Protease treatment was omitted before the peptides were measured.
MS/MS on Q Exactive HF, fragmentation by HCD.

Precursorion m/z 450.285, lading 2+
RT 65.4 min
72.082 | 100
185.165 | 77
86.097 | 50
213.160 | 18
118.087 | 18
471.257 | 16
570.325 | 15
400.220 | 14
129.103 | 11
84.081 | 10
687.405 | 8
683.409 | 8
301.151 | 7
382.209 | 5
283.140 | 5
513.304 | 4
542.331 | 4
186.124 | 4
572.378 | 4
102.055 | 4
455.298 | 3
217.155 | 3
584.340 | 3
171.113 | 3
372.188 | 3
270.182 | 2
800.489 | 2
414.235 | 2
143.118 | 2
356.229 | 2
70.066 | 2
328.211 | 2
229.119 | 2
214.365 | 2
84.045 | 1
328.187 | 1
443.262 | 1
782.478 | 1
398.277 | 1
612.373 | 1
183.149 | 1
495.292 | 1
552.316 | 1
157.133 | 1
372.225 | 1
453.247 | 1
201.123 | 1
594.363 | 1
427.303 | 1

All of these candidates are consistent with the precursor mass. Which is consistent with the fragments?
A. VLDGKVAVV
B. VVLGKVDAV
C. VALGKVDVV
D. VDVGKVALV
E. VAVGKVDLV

The answer is A. Number of matched b and y ions: 11 for A, 4 for B, 6 for C, 3 for D and 6 for E.

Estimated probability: 99%
What each peak is:
ion	m/z
imm V	72.082
imm K-17	84.081
imm L/I	86.097
y1	118.087
internal VA-28	143.118
internal VA	171.113
a2	185.165
internal GK	186.124
internal LD-28	201.123
b2	213.160
y2	217.155
internal LD	229.119
y3-18	270.182
internal DGK	301.151
b3	328.187
internal GKVA	356.229
internal KVAV	398.277
internal DGKV	400.220
internal LDGK	414.235
b5-18	495.292
b5	513.304
y6	572.378
b6-18	594.363
b6	612.373
b7	683.409
y7	687.405
b8	782.478
y8	800.489